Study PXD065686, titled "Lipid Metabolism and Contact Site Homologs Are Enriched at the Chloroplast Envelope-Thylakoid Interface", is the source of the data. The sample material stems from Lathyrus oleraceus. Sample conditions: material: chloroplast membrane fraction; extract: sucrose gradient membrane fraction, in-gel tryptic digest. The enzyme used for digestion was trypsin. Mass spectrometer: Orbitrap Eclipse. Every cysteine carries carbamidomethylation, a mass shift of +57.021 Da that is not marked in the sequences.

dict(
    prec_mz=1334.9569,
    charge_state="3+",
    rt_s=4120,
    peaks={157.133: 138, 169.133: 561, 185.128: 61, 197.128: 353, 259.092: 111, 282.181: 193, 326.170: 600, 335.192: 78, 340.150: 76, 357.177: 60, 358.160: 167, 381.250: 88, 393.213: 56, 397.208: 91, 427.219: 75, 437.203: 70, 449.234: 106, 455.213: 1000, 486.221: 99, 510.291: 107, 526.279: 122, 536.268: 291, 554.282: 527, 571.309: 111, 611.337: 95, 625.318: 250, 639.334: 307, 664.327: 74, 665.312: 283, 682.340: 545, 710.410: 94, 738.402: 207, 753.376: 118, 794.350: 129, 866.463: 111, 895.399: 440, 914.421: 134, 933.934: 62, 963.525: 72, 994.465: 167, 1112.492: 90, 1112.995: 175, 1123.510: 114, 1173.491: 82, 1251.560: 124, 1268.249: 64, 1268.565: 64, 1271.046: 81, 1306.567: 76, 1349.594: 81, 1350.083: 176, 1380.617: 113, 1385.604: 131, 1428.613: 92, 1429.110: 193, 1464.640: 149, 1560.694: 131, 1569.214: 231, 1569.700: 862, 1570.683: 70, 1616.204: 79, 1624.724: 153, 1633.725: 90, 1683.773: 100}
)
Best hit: ALPVEEVQPLASASASNDGSDVENNKEQEVTEESNTSK
Confidence: 99%
Mods: none; Elemental formula: C163H264N46O71; Calculated monoisotopic mass: 4001.8462 Da; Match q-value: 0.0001; Observed mass: 4001.849 Da; Stretches of unproven order: A1-L2, P9-A11, S12-A13, S14-D18, G19-K26, T36-K38
Matched peaks: 335.192 [y3] | 449.234 [y4] | 536.268 [y5] | 665.312 [y6] | 794.350 [y7] | 895.399 [y8] | 994.465 [y9] | 1123.510 [y10] | 1251.560 [y11] | 1380.617 [y12] | 1112.492 [y20^2] | 1349.594 [y25^2] | 1428.613 [y27^2] | 1569.214 [y30^2] | 185.128 [b2] | 282.181 [b3] | 381.250 [b4] | 510.291 [b5] | 639.334 [b6] | 738.402 [b7] | 866.463 [b8] | 1560.694 [y30-NH3^2] | 1624.724 [y31-NH3^2] | 157.133 [a2] | 611.337 [a6] | 710.410 [a7] | 326.170 [internal-PVE] | 340.150 [internal-VEE-H2O] | 357.177 [internal-EVQ] | 358.160 [internal-VEE] | 455.213 [internal-PVEE] | 486.221 [internal-EEVQ] | 554.282 [internal-PVEEV] | 682.340 [internal-PVEEVQ] | 1112.995 [y20^2 iso1] | 1429.110 [y27^2 iso1]